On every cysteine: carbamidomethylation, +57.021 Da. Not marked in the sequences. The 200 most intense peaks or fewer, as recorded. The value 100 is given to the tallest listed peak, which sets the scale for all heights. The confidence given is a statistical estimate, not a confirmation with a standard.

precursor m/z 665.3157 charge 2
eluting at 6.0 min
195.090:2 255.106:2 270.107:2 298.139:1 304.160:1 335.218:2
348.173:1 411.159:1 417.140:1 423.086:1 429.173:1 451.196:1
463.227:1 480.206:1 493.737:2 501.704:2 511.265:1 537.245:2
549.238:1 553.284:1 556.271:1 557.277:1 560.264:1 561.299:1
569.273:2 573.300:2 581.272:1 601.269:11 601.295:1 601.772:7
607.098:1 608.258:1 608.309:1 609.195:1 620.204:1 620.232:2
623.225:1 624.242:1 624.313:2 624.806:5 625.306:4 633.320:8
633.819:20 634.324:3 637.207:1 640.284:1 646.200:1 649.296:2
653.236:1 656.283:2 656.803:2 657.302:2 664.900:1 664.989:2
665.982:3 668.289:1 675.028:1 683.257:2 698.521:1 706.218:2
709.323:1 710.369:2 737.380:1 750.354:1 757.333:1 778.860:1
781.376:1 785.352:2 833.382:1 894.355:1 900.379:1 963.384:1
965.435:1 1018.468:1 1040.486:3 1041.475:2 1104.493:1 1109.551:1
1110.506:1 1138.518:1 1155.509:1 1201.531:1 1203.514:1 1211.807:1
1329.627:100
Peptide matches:
  KPGESGHSVM[Oxidation]ER | 90%
Mods: oxidation on M10
Elemental formula: C53H88N18O20S
Monoisotopic mass: 1328.6143 Da
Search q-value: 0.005
Species: Caulobacter vibrioides
Measured neutral mass: 1328.617 Da
Order not shown by the fragments: P2-G6, H7-V9
Peaks accounted for:
mz,ion
304.160,y2
451.196,y3
556.271,b6
573.300,y5-CH4SO
601.269,y11++
601.772,y11++ 13C
656.803,precursor-NH3++
657.302,precursor-NH3++ 13C
757.333,y6-NH3
1155.509,b11
1201.531,y11
1329.627,precursor

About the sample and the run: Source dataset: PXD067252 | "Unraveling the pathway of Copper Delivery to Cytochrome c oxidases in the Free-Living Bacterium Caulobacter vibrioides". The sample was taken from Caulobacter vibrioides NA1000. Conditions of this sample: strain: NA1000; material: whole cells. Enzymatic digestion was performed using trypsin. MS used: timsTOF Pro.